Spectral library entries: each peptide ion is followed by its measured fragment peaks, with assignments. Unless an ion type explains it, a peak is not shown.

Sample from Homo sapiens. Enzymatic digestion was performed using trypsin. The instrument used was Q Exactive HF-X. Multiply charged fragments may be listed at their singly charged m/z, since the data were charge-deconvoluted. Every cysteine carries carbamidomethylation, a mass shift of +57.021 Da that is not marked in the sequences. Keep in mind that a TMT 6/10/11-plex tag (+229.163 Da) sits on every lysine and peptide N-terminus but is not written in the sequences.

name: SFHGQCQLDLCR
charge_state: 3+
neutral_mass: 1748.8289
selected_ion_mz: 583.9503
masses: [101.071,110.072,133.043,175.119,230.171,289.097,317.203,318.124,335.150,436.277,448.235,464.272,563.262,573.337,601.331,658.353,676.346,758.417,786.412,787.377,804.404,1149.518]
heights: [15,100,20,46,83,12,35,17,12,26,48,90,27,55,77,43,25,23,30,12,12,10]
assignment: ["imm Q","imm H","imm C(cam)","y1","cleaved tag","int. QC","b1","y2-NH3","y2","a2","y3","b2","y4","a3","b3","b4","y5","a5","b5","y6-NH3","y6","y9"]
Confidence: very high

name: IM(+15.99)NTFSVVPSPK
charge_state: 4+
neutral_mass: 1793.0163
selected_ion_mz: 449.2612
masses: [120.081,157.098,159.113,167.082,185.093,187.108,217.098,230.171,235.108,237.168,315.260,343.255,376.277,426.292,473.330,490.291,540.337,560.362,604.334,639.404,641.383,657.415,677.387,687.371,705.381,921.472,939.483,1020.537]
heights: [28,17,10,4,13,11,7,29,5,30,11,33,52,7,100,22,13,15,15,4,5,24,5,15,25,6,7,5]
assignment: ["imm F","int. PS-CO","int. SV-CO","int. PS-H2O","int. PS","int. SV","int. FS-H2O","cleaved tag","int. FS","y2²⁺","a1","b1","y1","b2-CH4SO","y2","b2","b3-CH4SO","y3","b3","y4-H2O","b4-CH4SO","y4","a4","b4-H2O","b4","b6-H2O","b6","b7-H2O"]
Confidence: very high